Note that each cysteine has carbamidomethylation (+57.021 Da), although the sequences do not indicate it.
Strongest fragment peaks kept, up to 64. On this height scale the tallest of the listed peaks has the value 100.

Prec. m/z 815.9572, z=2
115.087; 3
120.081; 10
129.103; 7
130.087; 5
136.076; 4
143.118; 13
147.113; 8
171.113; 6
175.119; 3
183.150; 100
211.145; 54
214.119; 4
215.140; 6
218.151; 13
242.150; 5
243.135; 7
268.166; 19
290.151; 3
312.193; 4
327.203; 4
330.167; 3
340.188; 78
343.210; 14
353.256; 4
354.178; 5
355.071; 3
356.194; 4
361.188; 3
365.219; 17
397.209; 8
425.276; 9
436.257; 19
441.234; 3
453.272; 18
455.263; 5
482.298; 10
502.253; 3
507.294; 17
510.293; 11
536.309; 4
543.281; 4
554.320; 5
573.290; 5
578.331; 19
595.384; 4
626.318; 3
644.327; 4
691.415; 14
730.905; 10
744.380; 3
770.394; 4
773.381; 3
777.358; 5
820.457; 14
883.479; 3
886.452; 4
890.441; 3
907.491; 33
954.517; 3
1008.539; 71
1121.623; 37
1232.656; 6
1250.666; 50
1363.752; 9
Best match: GLPIEITSEIAAAFAK
ID confidence: 99%
PTMs: none
Elemental formula: C75H123N17O23
Theoretical neutral mass: 1629.8978 Da
Error: +1.3 ppm
Explained intensity: 85%
Bonds covered: 14 of 15
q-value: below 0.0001
Measured neutral mass: 1629.900 Da
Residues the ladder does not order: G1-L2
What each peak is:
115.087; 3 n/a
120.081; 10 Imm-F
129.103; 7 y1-18
130.087; 5 y1-17
136.076; 4 n/a
143.118; 13 a2
147.113; 8 y1
171.113; 6 b2
175.119; 3 n/a
183.150; 100 int LP-28
211.145; 54 int LP
214.119; 4 int AAA
215.140; 6 int IT
218.151; 13 y2
242.150; 5 n/a
243.135; 7 int IE
268.166; 19 b3
290.151; 3 int AAF
312.193; 4 n/a
327.203; 4 int IAAA
330.167; 3 int SEI
340.188; 78 int PIE
343.210; 14 n/a
353.256; 4 n/a
354.178; 5 n/a
355.071; 3 n/a
356.194; 4 n/a
361.188; 3 int AAAF
365.219; 17 y3
397.209; 8 n/a
425.276; 9 n/a
436.257; 19 y4
441.234; 3 n/a
453.272; 18 int LPIE
455.263; 5 n/a
482.298; 10 a5
502.253; 3 n/a
507.294; 17 y5
510.293; 11 b5
536.309; 4 n/a
543.281; 4 n/a
554.320; 5 int PIEIT
573.290; 5 n/a
578.331; 19 y6
595.384; 4 n/a
626.318; 3 n/a
644.327; 4 n/a
691.415; 14 y7
730.905; 10 y14^2
744.380; 3 n/a
770.394; 4 n/a
773.381; 3 n/a
777.358; 5 n/a
820.457; 14 y8
883.479; 3 n/a
886.452; 4 n/a
890.441; 3 n/a
907.491; 33 y9
954.517; 3 n/a
1008.539; 71 y10
1121.623; 37 y11
1232.656; 6 y12-18
1250.666; 50 y12
1363.752; 9 y13

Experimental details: The sample was prepared from Dicentrarchus labrax. Experimental condition: material: liver; time: 85 days of feeding. Peptides were produced with trypsin as the protease. For these measurements the instrument was Q Exactive.